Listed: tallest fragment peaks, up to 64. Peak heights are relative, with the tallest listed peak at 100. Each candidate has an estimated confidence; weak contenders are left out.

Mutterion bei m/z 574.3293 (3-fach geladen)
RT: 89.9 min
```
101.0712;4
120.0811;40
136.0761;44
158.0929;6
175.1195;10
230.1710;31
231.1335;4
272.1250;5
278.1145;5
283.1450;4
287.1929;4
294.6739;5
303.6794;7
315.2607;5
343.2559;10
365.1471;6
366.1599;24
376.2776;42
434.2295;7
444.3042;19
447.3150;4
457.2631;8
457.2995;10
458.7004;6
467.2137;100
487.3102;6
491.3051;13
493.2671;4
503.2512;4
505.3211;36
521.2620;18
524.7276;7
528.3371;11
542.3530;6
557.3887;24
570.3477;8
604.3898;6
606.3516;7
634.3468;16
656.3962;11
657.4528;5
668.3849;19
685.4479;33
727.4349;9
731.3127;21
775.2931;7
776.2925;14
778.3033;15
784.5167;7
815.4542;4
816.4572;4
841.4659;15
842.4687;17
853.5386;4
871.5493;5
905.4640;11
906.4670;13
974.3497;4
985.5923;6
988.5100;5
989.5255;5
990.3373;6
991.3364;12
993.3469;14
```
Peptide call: [+229.1629]-GAVAQAFDQIDK[+229.1629] 99%
Error: +5.8 ppm
Bond coverage: 9 of 11
Order not fixed by the main ion series: A2-V3, F7-D8
Annotated peaks:
```
101.0712;4 "Imm-Q"
120.0811;40 "Imm-F"
136.0761;44 "unknown"
158.0929;6 "unknown"
175.1195;10 "unknown"
230.1710;31 "intact tag"
231.1335;4 "unknown"
272.1250;5 "unknown"
278.1145;5 "unknown"
283.1450;4 "unknown"
287.1929;4 "b1"
294.6739;5 "unknown"
303.6794;7 "unknown"
315.2607;5 "unknown"
343.2559;10 "unknown"
365.1471;6 "unknown"
366.1599;24 "unknown"
376.2776;42 "y1"
434.2295;7 "unknown"
444.3042;19 "unknown"
447.3150;4 "unknown"
457.2631;8 "unknown"
457.2995;10 "b3"
458.7004;6 "unknown"
467.2137;100 "unknown"
487.3102;6 "unknown"
491.3051;13 "y2"
493.2671;4 "unknown"
503.2512;4 "unknown"
505.3211;36 "unknown"
521.2620;18 "unknown"
524.7276;7 "unknown"
528.3371;11 "b4"
542.3530;6 "unknown"
557.3887;24 "unknown"
570.3477;8 "unknown"
604.3898;6 "y3"
606.3516;7 "unknown"
634.3468;16 "unknown"
656.3962;11 "b5"
657.4528;5 "unknown"
668.3849;19 "unknown"
685.4479;33 "unknown"
727.4349;9 "b6"
731.3127;21 "unknown"
775.2931;7 "unknown"
776.2925;14 "unknown"
778.3033;15 "unknown"
784.5167;7 "unknown"
815.4542;4 "unknown"
816.4572;4 "unknown"
841.4659;15 "unknown"
842.4687;17 "unknown"
853.5386;4 "unknown"
871.5493;5 "unknown"
905.4640;11 "unknown"
906.4670;13 "unknown"
974.3497;4 "unknown"
985.5923;6 "unknown"
988.5100;5 "unknown"
989.5255;5 "b8"
990.3373;6 "unknown"
991.3364;12 "unknown"
993.3469;14 "unknown"
```

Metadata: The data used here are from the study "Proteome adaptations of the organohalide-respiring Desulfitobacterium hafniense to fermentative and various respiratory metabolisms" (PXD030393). The biological material was derived from Desulfitobacterium hafniense DCB-2. Digested with trypsin. Instrument: Orbitrap Fusion Lumos, HCD.